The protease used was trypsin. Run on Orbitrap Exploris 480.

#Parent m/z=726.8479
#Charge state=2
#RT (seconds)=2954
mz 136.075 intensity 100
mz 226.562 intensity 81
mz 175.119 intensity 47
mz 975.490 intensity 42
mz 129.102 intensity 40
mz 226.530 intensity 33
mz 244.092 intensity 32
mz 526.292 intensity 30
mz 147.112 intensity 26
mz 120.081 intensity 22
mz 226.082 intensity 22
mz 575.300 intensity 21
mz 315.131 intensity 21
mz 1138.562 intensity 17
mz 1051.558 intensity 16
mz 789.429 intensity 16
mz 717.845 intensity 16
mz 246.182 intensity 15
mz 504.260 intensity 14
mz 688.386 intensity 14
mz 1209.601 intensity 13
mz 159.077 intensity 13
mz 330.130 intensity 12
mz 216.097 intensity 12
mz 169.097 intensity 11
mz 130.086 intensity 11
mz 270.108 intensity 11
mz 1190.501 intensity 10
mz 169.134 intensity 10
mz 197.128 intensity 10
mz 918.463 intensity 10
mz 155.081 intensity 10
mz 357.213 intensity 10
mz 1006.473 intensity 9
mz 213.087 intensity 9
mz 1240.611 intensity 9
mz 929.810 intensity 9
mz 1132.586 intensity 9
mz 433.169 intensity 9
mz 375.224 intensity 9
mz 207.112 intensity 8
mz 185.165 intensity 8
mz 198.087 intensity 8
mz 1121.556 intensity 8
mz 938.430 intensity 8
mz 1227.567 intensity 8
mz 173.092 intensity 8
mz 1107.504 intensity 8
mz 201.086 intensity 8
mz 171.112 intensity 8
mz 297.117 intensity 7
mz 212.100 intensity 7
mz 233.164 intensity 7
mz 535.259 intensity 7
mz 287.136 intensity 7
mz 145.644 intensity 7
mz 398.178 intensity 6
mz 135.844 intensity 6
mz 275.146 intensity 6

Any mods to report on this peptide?
No.

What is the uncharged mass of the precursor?
A neutral mass of 1451.681 Da follows from (m/z − 1.00728) × 2.

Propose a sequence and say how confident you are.
QDAYGETLAEEVK
Match confidence: very strong

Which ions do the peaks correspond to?
- y1-H2O, 129.102
- y1-NH3, 130.086
- Imm-Y, 136.075
- y1, 147.112
- AE-CO internal, 173.092
- AE internal, 201.086
- a2, 216.097
- b2-H2O, 226.082
- b2, 244.092
- y2, 246.182
- a3, 287.136
- b3-H2O, 297.117
- b3, 315.131
- AEE internal, 330.130
- y3-H2O, 357.213
- y3, 375.224
- y4, 504.260
- y5, 575.300
- y6, 688.386
- prec-H2O^2, 717.845
- y7, 789.429
- y8, 918.463
- y9, 975.490
- y10-NH3, 1121.556
- y10, 1138.562
- b11-NH3, 1190.501
- y11, 1209.601

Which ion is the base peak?
m/z 136.075 is Imm-Y: the immonium ion of tyrosine.